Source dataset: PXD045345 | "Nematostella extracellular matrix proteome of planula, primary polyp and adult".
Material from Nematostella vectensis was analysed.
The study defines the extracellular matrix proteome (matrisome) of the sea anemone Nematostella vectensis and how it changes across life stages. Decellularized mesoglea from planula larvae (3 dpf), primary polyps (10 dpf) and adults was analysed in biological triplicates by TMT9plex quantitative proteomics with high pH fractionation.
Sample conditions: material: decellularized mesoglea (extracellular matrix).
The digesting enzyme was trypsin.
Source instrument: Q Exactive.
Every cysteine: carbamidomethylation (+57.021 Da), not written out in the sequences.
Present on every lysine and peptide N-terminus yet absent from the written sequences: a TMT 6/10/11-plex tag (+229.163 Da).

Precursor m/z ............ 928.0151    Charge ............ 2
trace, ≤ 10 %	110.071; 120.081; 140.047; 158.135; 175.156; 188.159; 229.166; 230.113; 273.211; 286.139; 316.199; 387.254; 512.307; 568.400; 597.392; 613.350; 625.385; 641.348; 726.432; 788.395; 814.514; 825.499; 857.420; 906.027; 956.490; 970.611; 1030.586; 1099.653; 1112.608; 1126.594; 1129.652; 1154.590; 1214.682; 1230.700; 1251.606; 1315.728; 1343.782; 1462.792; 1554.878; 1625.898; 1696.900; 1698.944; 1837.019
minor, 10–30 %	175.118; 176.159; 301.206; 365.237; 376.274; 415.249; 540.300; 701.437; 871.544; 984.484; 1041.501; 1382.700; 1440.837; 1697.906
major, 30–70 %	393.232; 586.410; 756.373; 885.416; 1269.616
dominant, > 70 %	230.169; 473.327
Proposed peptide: YFTDEVGIDLPK (0.99)
Mods: only the fixed ones; Calculated monoisotopic mass: 1854.0181 Da; Precursor mass error: -1.3 ppm; Matched intensity: 72%; Bond coverage: 11 of 11; Taxon: Nematostella vectensis; Measured neutral mass: 1854.016 Da
Marked peaks: 120.08: immonium F, 230.17: tag ion, 286.14: internal EVG, 365.24: a1, 376.27: y1, 393.23: b1, 473.33: y2, 512.31: a2, 540.30: b2, 568.40: y3-H2O, 586.41: y3, 613.35: a3, 641.35: b3, 701.44: y4, 756.37: b4, 814.51: y5, 857.42: a5, 871.54: y6, 885.42: b5, 956.49: a6, 970.61: y7, 984.48: b6, 1041.50: b7, 1099.65: y8, 1126.59: a8, 1154.59: b8, 1214.68: y9, 1251.61: b9-H2O, 1269.62: b9, 1315.73: y10, 1382.70: b10, 1462.79: y11